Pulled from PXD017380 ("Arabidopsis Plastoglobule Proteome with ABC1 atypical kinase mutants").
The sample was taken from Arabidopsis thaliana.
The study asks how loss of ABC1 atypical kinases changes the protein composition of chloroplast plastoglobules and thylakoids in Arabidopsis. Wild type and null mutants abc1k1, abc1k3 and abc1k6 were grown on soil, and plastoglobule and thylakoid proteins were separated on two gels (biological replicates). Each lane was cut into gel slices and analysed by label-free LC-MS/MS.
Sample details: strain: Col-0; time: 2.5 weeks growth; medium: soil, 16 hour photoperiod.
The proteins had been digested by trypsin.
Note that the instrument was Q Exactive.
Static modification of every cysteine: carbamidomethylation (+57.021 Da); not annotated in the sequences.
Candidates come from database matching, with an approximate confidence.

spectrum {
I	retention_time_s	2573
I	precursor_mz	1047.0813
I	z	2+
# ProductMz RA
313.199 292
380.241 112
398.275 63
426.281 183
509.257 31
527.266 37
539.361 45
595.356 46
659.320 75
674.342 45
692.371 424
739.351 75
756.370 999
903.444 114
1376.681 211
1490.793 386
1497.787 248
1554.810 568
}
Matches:
* IAQIIGPVLDVAFPP[Oxidation]GKMPN	tentative
* IAQIIGPVLDVAFPPGKM[Oxidation]PN	speculative
The fragments leave the site open.
Labelled peaks, assuming the first: 756.370 -> y7 | 1554.810 -> y15 | 1497.787 -> y14 | 426.281 -> b4 | 903.444 -> y8 | 659.320 -> y6 | 739.351 -> y7-NH3 | 398.275 -> a4 | 539.361 -> b5 | 527.266 -> internal PP[Oxidation]GKM